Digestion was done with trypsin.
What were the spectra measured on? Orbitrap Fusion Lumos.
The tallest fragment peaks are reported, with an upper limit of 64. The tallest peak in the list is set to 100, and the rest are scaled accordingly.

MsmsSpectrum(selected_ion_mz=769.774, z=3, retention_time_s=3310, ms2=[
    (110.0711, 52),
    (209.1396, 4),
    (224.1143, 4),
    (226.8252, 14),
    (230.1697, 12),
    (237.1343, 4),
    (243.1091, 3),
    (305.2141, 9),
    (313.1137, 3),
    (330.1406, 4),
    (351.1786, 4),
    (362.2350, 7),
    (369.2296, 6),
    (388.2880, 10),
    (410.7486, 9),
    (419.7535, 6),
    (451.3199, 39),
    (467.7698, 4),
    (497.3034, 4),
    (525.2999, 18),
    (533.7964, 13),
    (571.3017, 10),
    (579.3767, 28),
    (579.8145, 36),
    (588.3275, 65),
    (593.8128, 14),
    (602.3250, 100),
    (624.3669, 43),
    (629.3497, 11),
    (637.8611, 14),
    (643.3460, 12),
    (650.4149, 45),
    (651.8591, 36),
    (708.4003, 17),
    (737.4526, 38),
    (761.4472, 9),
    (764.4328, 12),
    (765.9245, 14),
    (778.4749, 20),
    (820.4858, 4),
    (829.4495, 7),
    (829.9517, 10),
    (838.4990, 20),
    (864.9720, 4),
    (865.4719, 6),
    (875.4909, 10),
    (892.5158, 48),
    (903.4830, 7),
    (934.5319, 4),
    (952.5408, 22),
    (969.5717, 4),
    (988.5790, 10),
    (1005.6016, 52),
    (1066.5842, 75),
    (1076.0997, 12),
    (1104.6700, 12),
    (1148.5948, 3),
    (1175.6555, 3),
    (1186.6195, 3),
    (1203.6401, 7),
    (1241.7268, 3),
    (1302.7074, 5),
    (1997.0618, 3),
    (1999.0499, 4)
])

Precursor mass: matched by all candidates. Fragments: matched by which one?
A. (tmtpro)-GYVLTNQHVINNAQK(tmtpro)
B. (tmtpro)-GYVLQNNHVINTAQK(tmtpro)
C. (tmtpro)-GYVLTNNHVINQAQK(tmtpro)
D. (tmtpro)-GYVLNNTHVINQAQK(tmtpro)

Answer C: (tmtpro)-GYVLTNNHVINQAQK(tmtpro). For the b and y ions, the match counts are 11 for A, 9 for B, 22 for C and 20 for D.

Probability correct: 0.99
Fragment ions:
451.3199,y1
579.3767,y2
650.4149,y3
778.4749,y4
892.5158,y5
1005.6016,y6
1104.6700,y7
1241.7268,y8
362.2350,b1
525.2999,b2
624.3669,b3
737.4526,b4
838.4990,b5
952.5408,b6
1066.5842,b7
1203.6401,b8
602.3250,b8++
1302.7074,b9
651.8591,b9++
708.4003,b10++
829.4495,b12++
864.9720,b13++
761.4472,y4-NH3
875.4909,y5-NH3
988.5790,y6-NH3
820.4858,b5-H2O
934.5319,b6-H2O
1186.6195,b8-NH3
593.8128,b8-NH3++
643.3460,b9-NH3++
497.3034,a2
1175.6555,a8
209.1396,HV-CO internal
237.1343,HV internal
243.1091,NQ internal
330.1406,TNN internal
351.1786,NHV internal
110.0711,immonium H
305.2141,whole tag
829.9517,b12++ isotope
865.4719,b13++ isotope